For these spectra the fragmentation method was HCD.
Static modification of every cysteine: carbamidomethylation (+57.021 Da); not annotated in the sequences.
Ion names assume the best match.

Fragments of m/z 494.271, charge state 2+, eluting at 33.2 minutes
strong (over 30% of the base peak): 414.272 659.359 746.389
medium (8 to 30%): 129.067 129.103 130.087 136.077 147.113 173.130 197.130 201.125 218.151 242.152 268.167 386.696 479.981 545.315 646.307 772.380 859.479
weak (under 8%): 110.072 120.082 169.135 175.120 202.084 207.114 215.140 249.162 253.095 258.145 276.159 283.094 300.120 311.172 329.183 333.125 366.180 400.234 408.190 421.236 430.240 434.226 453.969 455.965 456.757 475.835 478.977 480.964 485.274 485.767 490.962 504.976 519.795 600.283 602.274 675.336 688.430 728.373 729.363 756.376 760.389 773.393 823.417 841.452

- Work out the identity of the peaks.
  147.113 y1 +K
218.151 y2 +A
414.272 y4 +PV
545.315 y5 +M
659.359 y6 +N
746.389 y7 +S
859.479 y8 +L
430.240 y8++
129.067 b2 +GA
242.152 b3 +L
329.183 b4 +S
129.103 y1-H2O
130.087 y1-NH3
201.125 y2-NH3
728.373 y7-H2O
729.363 y7-NH3
421.236 y8-H2O++
456.757 y9-H2O++
311.172 b4-H2O
823.417 b9-H2O
169.135 internal PV-CO
197.130 internal PV
202.084 internal SN
268.167 internal PVA
333.125 internal SNM

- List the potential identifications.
  GALSNMPVAK
Match confidence: 99%